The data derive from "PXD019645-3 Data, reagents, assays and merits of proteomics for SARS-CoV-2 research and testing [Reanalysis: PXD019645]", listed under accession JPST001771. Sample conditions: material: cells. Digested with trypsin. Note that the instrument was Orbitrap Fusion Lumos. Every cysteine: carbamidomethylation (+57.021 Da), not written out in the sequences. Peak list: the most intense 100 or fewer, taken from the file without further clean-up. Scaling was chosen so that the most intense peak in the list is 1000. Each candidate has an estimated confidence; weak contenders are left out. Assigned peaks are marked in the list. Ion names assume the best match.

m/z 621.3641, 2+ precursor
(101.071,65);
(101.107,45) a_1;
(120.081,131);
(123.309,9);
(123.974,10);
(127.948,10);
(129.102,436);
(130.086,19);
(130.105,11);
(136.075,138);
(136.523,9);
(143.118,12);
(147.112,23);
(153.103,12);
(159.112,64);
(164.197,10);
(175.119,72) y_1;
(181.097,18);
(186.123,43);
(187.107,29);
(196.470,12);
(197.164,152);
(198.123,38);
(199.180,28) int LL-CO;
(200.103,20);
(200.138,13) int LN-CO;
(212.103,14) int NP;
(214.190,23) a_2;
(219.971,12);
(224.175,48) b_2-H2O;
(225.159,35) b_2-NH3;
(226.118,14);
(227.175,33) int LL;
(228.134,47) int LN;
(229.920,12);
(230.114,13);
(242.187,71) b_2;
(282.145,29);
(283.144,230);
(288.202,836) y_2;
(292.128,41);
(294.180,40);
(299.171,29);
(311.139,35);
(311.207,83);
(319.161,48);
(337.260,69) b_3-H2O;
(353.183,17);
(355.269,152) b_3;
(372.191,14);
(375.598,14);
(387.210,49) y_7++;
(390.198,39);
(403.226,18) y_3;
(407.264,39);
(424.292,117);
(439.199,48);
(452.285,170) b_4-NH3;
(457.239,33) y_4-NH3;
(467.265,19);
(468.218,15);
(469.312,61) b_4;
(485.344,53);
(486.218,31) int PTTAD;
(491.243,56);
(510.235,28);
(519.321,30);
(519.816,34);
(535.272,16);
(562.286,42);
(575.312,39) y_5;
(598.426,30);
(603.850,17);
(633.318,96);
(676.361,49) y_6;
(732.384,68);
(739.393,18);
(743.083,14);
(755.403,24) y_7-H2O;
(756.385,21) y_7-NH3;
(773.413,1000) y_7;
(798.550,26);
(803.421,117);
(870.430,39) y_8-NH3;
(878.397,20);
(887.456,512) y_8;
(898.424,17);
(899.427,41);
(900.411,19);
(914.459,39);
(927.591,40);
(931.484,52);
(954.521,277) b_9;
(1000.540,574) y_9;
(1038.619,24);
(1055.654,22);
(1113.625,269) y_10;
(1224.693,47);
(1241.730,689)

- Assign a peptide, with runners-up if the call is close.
  KLLNPTTADLR, probability 0.99

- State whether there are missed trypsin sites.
  It contains 1, located after K1.

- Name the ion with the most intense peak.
  m/z 773.413: y_7, the last 7 residues (PTTADLR), charge 1+.